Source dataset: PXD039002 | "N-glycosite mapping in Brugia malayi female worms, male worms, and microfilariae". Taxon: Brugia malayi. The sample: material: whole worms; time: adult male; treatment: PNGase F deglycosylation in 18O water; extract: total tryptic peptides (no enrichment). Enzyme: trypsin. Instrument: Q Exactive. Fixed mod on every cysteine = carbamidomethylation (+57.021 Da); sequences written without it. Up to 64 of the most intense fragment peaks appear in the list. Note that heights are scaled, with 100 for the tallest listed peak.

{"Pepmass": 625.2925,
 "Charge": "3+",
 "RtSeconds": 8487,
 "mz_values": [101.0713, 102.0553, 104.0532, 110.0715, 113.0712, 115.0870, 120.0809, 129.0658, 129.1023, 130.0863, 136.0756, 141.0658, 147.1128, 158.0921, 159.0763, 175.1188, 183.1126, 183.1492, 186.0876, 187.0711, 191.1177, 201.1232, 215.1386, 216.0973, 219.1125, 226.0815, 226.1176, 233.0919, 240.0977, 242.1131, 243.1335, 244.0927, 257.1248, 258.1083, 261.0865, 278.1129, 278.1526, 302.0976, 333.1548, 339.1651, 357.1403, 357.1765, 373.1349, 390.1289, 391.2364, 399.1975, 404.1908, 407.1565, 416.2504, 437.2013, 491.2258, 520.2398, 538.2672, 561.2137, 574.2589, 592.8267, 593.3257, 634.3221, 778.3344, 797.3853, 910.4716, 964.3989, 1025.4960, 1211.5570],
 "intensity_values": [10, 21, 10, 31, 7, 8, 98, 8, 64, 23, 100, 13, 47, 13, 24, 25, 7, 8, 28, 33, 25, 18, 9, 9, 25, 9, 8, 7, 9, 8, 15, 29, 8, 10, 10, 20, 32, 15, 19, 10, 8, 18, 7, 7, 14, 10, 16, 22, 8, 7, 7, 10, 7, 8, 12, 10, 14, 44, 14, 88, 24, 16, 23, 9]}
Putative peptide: FANASTADADLYNELMK
Probability correct: 99%
PTMs: none
Elemental formula: C81H124N20O29S
Calculated mass: 1872.8564 Da
Explained intensity: 82%
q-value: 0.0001
Organism: Brugia malayi
Assignments: 102.0553 = imm. E; 104.0532 = imm. M; 120.0809 = imm. F; 129.1023 = y1-H2O; 130.0863 = y1-NH3; 136.0756 = imm. Y; 141.0658 = internal AS-H2O; 147.1128 = y1; 158.0921 = internal AN-CO; 159.0763 = internal AS; 186.0876 = internal AN; 187.0711 = internal AD; 191.1177 = a2; 215.1386 = internal EL-CO; 216.0973 = internal NE-CO; 219.1125 = b2; 226.0815 = internal NE-H2O; 243.1335 = internal EL; 244.0927 = internal NE; 257.1248 = internal ANA; 258.1083 = internal ADA; 278.1129 = internal YN; 278.1526 = y2; 302.0976 = internal DAD; 333.1548 = b3; 339.1651 = internal NEL-H2O; 357.1765 = internal NEL; 373.1349 = internal ADAD; 391.2364 = y3; 399.1975 = y6++; 404.1908 = b4; 407.1565 = internal YNE; 491.2258 = b5; 520.2398 = internal LYNE; 574.2589 = b6-H2O; 634.3221 = y5; 778.3344 = b8; 797.3853 = y6; 910.4716 = y7; 964.3989 = b10; 1025.4960 = y8; 1211.5570 = y10